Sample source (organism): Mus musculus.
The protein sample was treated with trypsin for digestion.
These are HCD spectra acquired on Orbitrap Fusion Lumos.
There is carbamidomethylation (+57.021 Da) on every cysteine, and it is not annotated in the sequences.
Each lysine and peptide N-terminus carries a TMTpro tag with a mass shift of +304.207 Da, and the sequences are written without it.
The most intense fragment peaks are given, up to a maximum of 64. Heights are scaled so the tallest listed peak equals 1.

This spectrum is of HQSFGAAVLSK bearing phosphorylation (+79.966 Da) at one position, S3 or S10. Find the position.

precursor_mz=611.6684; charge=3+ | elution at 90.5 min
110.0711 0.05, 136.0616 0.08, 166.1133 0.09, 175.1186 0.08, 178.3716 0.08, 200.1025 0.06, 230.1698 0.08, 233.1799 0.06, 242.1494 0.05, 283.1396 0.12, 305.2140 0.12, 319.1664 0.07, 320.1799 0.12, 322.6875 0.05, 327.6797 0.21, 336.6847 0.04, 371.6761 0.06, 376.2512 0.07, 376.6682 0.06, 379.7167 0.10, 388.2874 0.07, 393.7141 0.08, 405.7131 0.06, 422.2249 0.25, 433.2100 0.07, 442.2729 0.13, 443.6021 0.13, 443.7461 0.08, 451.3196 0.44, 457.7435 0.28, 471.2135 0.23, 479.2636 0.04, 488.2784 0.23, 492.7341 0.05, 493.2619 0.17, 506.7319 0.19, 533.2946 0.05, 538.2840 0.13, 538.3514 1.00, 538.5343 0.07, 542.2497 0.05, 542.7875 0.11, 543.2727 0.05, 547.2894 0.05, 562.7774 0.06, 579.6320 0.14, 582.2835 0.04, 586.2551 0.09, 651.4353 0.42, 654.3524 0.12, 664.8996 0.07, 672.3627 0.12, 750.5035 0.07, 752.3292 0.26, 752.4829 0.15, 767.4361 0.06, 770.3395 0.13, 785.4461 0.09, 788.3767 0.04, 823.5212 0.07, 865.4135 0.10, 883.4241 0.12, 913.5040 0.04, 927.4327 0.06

Checked against b(5)++ at 471.2135, y(2) at 538.3514 and y(3) at 651.4353: S3 fits, no fit for S10. Localized to S3: HQS[+79.9663]FGAAVLSK.

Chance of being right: 99%
Fragment annotation:
y(1) 451.3196
y(2) 538.3514
y(3) 651.4353
y(4) 750.5035
b(1) 442.2729
b(5)++ 471.2135
b(6)++ 506.7319
b(7)++ 542.2497
b(3)-H3PO4++ 320.1799
b(4)-H3PO4++ 393.7141
b(5)-H3PO4++ 422.2249
b(6)-H3PO4++ 457.7435
b(7)-H3PO4++ 493.2619
internal GAA 200.1025
internal AAV 242.1494
Imm-H 110.0711
cleaved tag 305.2140